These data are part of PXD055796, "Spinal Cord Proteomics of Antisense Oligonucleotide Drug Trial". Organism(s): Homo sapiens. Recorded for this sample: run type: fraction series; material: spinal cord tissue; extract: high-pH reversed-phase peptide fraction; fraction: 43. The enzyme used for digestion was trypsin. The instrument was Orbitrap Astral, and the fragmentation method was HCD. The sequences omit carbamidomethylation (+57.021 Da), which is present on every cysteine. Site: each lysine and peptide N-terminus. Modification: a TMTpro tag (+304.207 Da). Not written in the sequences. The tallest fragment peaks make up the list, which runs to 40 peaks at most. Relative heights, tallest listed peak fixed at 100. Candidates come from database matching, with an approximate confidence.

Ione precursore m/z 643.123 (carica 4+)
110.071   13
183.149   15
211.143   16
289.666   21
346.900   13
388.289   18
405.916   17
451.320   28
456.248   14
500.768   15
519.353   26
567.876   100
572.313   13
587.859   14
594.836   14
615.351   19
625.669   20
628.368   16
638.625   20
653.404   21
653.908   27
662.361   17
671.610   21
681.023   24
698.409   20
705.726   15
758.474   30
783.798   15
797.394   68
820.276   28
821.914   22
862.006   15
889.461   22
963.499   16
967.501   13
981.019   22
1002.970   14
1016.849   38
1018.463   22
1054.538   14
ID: FCGQLGSPLGNPPGKK
Reliability: fairly confident
Molecular formula: C97[13C]21H192N24[15N]6O30S
Calculated mass: 2568.4668 Da
Explained intensity: 39%
Bonds covered: 7 of 15
Neutral mass: 2568.463 Da
Order not fixed by the main ion series: F1-Q4, L5-G6, P8-L9, G10-N11, P13-K15
Fragment ions:
110.071   13 "?"
183.149   15 "?"
211.143   16 "?"
289.666   21 "?"
346.900   13 "?"
388.289   18 "?"
405.916   17 "?"
451.320   28 "y1"
456.248   14 "?"
500.768   15 "?"
519.353   26 "y4^2"
567.876   100 "y5^2"
572.313   13 "?"
587.859   14 "?"
594.836   14 "?"
615.351   19 "?"
625.669   20 "?"
628.368   16 "?"
638.625   20 "precursor-18^4"
653.404   21 "y7^2"
653.908   27 "y7^2 isotope"
662.361   17 "?"
671.610   21 "?"
681.023   24 "?"
698.409   20 "?"
705.726   15 "?"
758.474   30 "y9^2"
783.798   15 "?"
797.394   68 "b4"
820.276   28 "?"
821.914   22 "?"
862.006   15 "?"
889.461   22 "?"
963.499   16 "?"
967.501   13 "b6"
981.019   22 "?"
1002.970   14 "?"
1016.849   38 "?"
1018.463   22 "?"
1054.538   14 "b7"